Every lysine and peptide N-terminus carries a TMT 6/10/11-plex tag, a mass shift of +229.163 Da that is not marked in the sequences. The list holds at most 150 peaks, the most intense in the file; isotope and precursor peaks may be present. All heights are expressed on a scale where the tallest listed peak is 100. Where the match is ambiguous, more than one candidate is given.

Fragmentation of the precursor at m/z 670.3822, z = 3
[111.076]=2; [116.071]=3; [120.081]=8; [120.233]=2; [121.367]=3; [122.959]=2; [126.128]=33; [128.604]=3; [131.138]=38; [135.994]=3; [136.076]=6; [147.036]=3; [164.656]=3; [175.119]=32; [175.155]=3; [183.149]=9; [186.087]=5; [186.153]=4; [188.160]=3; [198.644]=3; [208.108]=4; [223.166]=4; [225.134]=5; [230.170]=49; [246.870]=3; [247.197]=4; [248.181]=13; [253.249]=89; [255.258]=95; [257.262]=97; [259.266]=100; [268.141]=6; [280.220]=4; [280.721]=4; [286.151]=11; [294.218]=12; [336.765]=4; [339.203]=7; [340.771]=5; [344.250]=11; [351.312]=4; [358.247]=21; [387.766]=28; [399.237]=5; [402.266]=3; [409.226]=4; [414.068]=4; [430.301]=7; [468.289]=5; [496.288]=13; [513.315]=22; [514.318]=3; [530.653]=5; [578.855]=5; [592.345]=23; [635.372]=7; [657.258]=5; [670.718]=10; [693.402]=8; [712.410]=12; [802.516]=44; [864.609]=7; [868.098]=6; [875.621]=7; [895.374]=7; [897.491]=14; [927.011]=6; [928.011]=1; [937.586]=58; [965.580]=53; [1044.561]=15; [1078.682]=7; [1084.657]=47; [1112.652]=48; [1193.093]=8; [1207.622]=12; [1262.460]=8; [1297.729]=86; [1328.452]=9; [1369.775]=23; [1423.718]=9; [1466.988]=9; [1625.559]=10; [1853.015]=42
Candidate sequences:
1. KQSYFANAQPLQR (very high)
Modifications: only the fixed ones
Chemical formula: C85[13C]8H147N23[15N]2O24
Calculated mass: 2008.1260 Da
Mass error: -0.6 ppm
Share of listed intensity explained: 47%
Backbone bonds with an ion: 9 of 12
Residues the ladder does not order: A8-Q9, P10-Q12
Explained peaks: 120.081 -> Imm-F; 126.128 -> reporter; 131.138 -> reporter; 136.076 -> Imm-Y; 175.119 -> y1; 230.170 -> intact tag; 286.151 -> y2-NH3; 294.218 -> b1^2; 339.203 -> QPL internal; 358.247 -> b2^2; 399.237 -> y3-NH3; 496.288 -> y4-NH3; 513.315 -> y4; 514.318 -> y4+i; 592.345 -> b6^2; 712.410 -> y6; 802.516 -> b3; 897.491 -> y8; 937.586 -> a4; 965.580 -> b4; 1044.561 -> y9; 1084.657 -> a5; 1112.652 -> b5; 1207.622 -> y10; 1297.729 -> b7

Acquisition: Species sampled: Lathyrus oleraceus subsp. oleraceus. Conditions of this sample: material: seed protein isolate. The protease used was trypsin. The mass spectrometer was Q Exactive.